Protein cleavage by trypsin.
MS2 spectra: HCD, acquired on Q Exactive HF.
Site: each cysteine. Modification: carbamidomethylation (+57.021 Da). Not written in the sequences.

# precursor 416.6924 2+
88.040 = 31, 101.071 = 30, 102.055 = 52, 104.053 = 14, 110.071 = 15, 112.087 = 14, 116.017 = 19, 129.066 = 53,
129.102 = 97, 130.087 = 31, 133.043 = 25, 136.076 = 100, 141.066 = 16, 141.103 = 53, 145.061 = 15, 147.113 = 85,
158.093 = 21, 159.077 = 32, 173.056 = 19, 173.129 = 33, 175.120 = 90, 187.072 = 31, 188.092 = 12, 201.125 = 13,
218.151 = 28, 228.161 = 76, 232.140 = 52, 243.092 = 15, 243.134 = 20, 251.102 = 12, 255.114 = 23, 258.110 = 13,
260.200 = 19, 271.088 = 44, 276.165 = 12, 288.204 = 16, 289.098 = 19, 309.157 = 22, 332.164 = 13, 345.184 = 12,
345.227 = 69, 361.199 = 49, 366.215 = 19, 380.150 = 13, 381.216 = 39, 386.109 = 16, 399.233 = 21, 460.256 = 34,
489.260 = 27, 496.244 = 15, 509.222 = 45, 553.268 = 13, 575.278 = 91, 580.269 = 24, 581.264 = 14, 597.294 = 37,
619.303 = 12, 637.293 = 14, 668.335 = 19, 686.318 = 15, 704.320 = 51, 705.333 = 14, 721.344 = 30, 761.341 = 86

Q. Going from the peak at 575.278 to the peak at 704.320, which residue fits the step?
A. Observed difference: 129.042. Matching residue: glutamate (E). Residue mass: 129.043.

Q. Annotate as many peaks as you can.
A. 175.120 = y1 +R; 232.140 = y2 +G; 345.227 = y3 +L; 460.256 = y4 +D; 575.278 = y5 +D; 704.320 = y6 +E; 761.341 = y7 +G; 129.066 = b2 +AG; 258.110 = b3 +E; 158.093 = y1-NH3; 686.318 = y6-H2O; 101.071 = a2; 88.040 = imm(D); 102.055 = imm(E); 112.087 = imm(R-NH3)

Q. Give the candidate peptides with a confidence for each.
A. AGEDDLGR
Conf.: 99%

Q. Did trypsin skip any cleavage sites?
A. No missed cleavages.

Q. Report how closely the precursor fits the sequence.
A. Referenced to the computed m/z of 416.6934, the error is -2.4 ppm.

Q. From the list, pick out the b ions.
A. b2 and b3.